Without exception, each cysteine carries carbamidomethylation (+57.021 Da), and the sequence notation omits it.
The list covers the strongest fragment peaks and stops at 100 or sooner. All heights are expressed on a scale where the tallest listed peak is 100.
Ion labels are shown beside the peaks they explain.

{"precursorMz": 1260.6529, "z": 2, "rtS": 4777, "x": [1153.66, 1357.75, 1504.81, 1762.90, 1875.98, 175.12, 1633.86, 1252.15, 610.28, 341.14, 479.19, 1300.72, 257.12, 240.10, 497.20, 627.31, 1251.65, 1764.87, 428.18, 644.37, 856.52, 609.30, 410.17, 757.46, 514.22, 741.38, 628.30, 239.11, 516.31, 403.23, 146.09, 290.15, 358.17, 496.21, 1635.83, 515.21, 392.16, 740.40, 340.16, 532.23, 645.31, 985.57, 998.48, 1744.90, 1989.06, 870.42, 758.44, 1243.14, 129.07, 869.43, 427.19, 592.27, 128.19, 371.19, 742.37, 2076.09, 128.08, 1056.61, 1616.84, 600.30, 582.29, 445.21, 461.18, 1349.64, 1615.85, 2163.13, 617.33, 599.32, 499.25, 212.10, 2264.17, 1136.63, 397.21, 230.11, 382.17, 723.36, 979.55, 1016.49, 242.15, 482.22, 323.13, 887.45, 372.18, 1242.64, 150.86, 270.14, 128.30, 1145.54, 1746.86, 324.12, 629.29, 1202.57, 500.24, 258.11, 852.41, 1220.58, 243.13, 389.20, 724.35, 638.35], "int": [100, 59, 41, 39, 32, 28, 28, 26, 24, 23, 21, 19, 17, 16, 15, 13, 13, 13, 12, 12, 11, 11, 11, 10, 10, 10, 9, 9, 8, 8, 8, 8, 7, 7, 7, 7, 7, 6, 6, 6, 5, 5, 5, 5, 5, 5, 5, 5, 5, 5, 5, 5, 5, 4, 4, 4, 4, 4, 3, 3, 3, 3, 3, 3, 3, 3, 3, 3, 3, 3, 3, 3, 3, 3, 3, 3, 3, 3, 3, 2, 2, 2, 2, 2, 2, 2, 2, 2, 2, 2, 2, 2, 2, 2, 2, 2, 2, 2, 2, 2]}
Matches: unassigned

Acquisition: Recorded for this sample: organism: Metallosphaera javensis and Candidatus Micrarchaeota ARM-1; material: whole cells; treatment: co-culture with symbiont ARM-1. Protein cleavage by trypsin. MS/MS on Orbitrap Exploris 480, fragmentation by HCD.